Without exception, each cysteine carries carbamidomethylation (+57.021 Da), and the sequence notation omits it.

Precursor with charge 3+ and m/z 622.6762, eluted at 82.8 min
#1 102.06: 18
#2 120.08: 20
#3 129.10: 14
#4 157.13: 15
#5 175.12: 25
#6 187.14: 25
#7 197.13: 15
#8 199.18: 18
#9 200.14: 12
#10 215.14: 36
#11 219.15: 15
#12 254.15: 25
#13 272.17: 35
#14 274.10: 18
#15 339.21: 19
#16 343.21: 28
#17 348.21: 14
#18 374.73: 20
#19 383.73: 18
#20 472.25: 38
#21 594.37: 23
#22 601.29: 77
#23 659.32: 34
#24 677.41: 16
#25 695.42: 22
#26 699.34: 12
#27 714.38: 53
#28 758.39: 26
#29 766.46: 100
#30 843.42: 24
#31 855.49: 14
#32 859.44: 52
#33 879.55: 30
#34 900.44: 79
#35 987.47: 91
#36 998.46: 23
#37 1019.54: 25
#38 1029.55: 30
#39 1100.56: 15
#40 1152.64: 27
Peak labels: 175.12 = y1, 272.17 = y2, 343.21 = y3, 472.25 = y4, 601.29 = y5, 714.38 = y6, 843.42 = y7, 900.44 = y8, 987.47 = y9, 1100.56 = y10, 594.37 = b6, 695.42 = b7, 348.21 = b7²⁺, 766.46 = b8, 383.73 = b8²⁺, 879.55 = b9, 1152.64 = b12, 677.41 = b7-H2O, 339.21 = b7-H2O²⁺, 374.73 = b8-H2O²⁺, 187.14 = int LT-CO, 197.13 = int PV, 215.14 = int LT, 274.10 = int SGE, 102.06 = E immonium
Sequences that fit:
- GRPVALTALSGEIEEAPR - 99%
Modifications: none | Calculated monoisotopic mass: 1865.0007 Da | Error: +3.3 ppm | Bond coverage: 12 of 17 | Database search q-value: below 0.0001 | Neutral mass: 1865.007 Da | Residues the ladder does not order: G1-L6

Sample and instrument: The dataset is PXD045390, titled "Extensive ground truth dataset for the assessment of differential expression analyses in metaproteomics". Digested with trypsin. Mass spectrometer Orbitrap Exploris 480, fragmentation HCD.